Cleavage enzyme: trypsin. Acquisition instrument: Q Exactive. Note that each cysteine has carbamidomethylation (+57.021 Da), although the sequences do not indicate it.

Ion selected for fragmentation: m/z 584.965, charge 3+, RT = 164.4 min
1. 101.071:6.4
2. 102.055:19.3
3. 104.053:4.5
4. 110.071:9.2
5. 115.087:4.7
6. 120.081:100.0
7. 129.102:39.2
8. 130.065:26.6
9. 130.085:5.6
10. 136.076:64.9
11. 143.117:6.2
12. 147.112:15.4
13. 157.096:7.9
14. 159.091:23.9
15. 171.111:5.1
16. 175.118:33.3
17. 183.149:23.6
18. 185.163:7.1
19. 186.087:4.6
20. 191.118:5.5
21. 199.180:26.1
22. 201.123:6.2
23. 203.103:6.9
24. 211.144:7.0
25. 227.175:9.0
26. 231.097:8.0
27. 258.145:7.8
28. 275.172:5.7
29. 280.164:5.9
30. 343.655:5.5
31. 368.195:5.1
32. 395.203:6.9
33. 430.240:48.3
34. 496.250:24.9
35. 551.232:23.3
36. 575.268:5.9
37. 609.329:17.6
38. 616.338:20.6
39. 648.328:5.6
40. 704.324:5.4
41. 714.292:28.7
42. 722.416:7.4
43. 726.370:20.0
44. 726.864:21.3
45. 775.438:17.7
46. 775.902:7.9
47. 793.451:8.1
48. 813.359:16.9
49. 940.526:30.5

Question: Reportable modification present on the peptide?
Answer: Negative.

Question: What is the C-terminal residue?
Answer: Arginine, symbol R.

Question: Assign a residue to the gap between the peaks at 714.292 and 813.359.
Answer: Delta = 99.067; match: valine (V) (residue mass 99.068).

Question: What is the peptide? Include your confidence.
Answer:
1. HNGQNYVFALLTGYR [near certain]

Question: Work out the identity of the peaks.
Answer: immonium Q (101.071) | immonium H (110.071) | immonium F (120.081) | immonium Y (136.076) | y1 (175.118) | internal GQ (186.087) | internal LL-CO (199.180) | internal LL (227.175) | y3 (395.203) | y4 (496.250) | b5 (551.232) | y5 (609.329) | b6 (714.292) | y6 (722.416) | y7-H2O (775.438) | y7 (793.451) | b7 (813.359) | y8 (940.526)

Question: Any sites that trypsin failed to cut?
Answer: None.

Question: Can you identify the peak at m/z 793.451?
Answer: m/z 793.451 is identified as y7, representing the last 7 residues (ALLTGYR), charge 1+.